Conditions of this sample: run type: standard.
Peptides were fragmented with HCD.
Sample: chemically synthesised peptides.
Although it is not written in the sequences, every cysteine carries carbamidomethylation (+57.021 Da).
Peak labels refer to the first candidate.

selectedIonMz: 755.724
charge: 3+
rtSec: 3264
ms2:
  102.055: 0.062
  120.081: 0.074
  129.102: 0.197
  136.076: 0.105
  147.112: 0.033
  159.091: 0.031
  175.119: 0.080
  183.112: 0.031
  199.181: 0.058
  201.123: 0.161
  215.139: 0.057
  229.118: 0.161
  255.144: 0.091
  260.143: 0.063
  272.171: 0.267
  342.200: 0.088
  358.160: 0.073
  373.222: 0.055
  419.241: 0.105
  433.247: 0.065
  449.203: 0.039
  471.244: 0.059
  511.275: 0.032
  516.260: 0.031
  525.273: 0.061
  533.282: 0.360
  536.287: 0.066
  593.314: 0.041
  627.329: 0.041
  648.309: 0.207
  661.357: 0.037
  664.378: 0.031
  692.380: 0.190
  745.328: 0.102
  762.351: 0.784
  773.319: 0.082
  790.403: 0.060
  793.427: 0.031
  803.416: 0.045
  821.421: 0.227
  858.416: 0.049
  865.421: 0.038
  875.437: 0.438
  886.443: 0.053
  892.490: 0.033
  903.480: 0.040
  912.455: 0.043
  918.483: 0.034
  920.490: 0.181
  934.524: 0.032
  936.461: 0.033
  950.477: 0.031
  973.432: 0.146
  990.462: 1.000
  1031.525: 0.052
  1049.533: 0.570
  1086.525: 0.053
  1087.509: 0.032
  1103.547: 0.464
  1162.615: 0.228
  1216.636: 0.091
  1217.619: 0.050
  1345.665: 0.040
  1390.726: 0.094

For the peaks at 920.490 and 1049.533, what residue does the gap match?
Taking the difference yields 129.043, in agreement with glutamate (E), residue mass 129.043.

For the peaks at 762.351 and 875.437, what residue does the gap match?
The observed gap, 113.086, agrees with the residue mass of leucine or isoleucine (L/I), 113.084.

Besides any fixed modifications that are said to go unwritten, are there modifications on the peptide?
No, nothing to report.

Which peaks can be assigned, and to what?
Imm-E 102.055, Imm-F 120.081, Imm-Y 136.076, y1 175.119, int VE-CO 201.123, int VE 229.118, y2-NH3 255.144, b2 260.143, y2 272.171, int VEI 342.200, int EVE 358.160, y3 419.241, int IYGV 433.247, int YGVE 449.203, int EVEI 471.244, y4-NH3 516.260, b9²⁺ 525.273, y4 533.282, b4 536.287, b5 593.314, y5 648.309, b6 692.380, y6-NH3 745.328, y6 762.351, a7 793.427, b7-H2O 803.416, b7 821.421, y7-NH3 858.416, y7 875.437, a8 892.490, b8 920.490, y8-NH3 973.432, y8 990.462, b9-H2O 1031.525, b9 1049.533, y9-NH3 1086.525, y9 1103.547, b10 1162.615, y10 1216.636, y11 1345.665, b12 1390.726

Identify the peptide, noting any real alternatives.
MKIYGVEVEIIDINDNFPR - 0.98

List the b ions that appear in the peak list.
b2, b4, b5, b6, b7, b8, b9, b10 and b12.

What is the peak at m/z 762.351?
The annotation at m/z 762.351 is y6, which stands for the last 6 residues (NDNFPR), charge 1+.

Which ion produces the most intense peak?
The annotation at m/z 990.462 is y8, which stands for the last 8 residues (DINDNFPR), charge 1+.